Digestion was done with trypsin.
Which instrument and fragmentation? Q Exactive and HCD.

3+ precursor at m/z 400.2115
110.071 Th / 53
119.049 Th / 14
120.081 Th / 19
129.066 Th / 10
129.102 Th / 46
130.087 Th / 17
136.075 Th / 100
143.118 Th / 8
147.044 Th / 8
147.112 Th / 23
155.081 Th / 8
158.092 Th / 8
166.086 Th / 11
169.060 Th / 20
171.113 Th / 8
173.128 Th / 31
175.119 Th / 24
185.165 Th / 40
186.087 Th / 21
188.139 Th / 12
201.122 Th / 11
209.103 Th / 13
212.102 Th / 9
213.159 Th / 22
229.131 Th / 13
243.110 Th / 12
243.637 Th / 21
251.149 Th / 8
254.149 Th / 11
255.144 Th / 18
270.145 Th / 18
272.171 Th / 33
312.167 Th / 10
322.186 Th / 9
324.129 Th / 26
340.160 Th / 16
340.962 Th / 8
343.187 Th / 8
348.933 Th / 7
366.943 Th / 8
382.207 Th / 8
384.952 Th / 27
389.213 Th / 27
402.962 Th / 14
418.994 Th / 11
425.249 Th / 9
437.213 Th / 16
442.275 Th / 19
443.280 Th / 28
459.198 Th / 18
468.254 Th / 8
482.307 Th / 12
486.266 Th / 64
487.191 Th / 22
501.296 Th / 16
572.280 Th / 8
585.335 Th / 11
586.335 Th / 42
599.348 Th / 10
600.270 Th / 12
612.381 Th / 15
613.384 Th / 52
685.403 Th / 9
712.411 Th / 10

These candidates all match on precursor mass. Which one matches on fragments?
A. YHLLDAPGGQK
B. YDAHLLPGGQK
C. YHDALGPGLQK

B, sequence YDAHLLPGGQK. How many b and y ions match? 4 for A, 8 for B and 4 for C.

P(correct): 99%
Identified fragments: {"147.11": "y1 +K", "389.21": "y4 +GGQ", "486.27": "y5 +P", "243.64": "y5++", "599.35": "y6 +L", "425.25": "y8++ +HL", "487.19": "b4", "600.27": "b5 +L", "129.10": "y1-H2O", "130.09": "y1-NH3", "459.20": "a4", "572.28": "a5", "212.10": "int. PGG", "243.11": "int. GGQ", "322.19": "int. AHL", "324.13": "int. DAH", "340.16": "int. PGGQ", "437.21": "int. DAHL", "110.07": "H immonium", "136.08": "Y immonium"}